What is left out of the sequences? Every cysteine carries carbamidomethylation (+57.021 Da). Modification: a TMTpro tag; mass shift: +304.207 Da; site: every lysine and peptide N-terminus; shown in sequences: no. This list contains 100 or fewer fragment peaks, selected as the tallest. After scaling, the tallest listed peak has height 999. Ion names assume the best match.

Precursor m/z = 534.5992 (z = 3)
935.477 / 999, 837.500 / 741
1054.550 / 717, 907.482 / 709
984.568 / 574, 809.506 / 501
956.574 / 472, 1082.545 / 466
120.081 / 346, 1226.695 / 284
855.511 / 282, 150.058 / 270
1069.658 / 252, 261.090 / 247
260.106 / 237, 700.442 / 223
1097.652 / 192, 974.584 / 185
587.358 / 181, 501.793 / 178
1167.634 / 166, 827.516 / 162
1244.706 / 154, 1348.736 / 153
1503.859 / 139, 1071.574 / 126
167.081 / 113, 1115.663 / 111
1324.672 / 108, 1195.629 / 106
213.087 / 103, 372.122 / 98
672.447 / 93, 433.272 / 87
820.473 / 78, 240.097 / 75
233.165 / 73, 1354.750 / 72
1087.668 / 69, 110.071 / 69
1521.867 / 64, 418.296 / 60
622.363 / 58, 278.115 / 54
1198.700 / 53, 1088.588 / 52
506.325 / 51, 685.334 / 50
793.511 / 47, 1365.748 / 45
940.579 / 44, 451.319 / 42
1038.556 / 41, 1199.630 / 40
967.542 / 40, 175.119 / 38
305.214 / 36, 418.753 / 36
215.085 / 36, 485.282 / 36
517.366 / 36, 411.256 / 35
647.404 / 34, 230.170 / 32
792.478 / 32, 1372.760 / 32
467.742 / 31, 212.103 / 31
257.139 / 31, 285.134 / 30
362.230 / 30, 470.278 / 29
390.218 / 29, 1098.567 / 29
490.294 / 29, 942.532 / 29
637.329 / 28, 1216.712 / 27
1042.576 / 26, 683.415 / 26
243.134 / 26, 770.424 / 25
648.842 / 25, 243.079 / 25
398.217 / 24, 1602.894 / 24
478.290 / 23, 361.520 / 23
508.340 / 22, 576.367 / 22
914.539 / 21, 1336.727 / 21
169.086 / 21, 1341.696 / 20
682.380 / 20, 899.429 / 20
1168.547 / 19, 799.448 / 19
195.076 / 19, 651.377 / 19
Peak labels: H immonium = 110.071 | F immonium = 120.081 | y1 = 150.058 | internal IE = 243.134 | internal HF-CO = 257.139 | y2-H2O = 260.106 | y2-NH3 = 261.090 | y2 = 278.115 | internal HF = 285.134 | tag ion = 305.214 | internal LHF = 398.217 | b3-H3PO4 = 587.358 | b3 = 685.334 | b4-H3PO4 = 700.442 | b5-H3PO4 = 837.500 | a5 = 907.482 | b5 = 935.477 | b6-H3PO4 = 984.568 | a6 = 1054.550 | b6 = 1082.545 | b7-H3PO4 = 1097.652 | a7 = 1167.634 | b7 = 1195.629 | b8-H3PO4 = 1226.695 | b8 = 1324.672 | b9-H3PO4 = 1354.750
Shortlist: {"RGS[+79.9663]LHFIEQM": "98%"}
Mods: phosphorylation on S3 | Theoretical neutral mass: 1600.7758 Da | Backbone bonds with an ion: 6 of 9 | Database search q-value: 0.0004 | Taxon: Mus musculus

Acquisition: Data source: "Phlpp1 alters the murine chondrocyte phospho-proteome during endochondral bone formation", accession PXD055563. This sample is of Mus musculus origin. Sample details: material: chondrocytes; extract: phosphopeptide enriched (Fe-NTA); fraction: 07. Proteins were subjected to digestion with trypsin. Spectrometer: Orbitrap Fusion Lumos.